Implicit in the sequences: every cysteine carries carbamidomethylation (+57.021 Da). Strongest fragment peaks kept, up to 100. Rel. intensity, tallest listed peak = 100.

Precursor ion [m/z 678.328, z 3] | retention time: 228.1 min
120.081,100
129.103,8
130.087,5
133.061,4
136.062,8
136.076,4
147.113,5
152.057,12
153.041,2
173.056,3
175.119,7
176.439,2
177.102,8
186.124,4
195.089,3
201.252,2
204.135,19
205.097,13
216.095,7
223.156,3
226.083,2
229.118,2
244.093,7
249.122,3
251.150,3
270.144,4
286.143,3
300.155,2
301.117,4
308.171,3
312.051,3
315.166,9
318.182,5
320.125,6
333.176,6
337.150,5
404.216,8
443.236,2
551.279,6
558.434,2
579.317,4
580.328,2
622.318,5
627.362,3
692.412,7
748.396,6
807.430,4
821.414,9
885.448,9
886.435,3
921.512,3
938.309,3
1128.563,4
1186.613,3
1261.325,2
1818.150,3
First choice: FGDQGADTLGHIAQAFAEGK
Match confidence: 99%
Alternatives: none
Elemental formula: C89H133N25O30; Calculated mass: 2031.9650 Da; Bond coverage: 10 of 19; Protein match: Phosphopentomutase (deoB, B4EWA2); Location: 23-42; Species: Proteus mirabilis; Measured neutral mass: 2031.962 Da
Peaks accounted for:
m/z 120.081: imm F
m/z 129.103: y1-H2O
m/z 130.087: y1-NH3
m/z 147.113: y1
m/z 173.056: internal-GD
m/z 177.102: a2
m/z 186.124: y2-H2O
m/z 195.089: internal-GH
m/z 204.135: y2
m/z 205.097: b2
m/z 223.156: internal-HI-CO
m/z 244.093: internal-DQ
m/z 251.150: internal-HI
m/z 308.171: internal-LGH
m/z 315.166: y3-H2O
m/z 320.125: b3
m/z 333.176: y3
m/z 404.216: y4
m/z 551.279: y5
m/z 622.318: y6
m/z 821.414: y8
m/z 1128.563: y11

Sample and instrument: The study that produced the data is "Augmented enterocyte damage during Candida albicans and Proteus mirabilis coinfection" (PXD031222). The study's record names Candida albicans and Proteus mirabilis HI4320. The proteins had been digested by trypsin. The mass spectrometer was Q Exactive HF.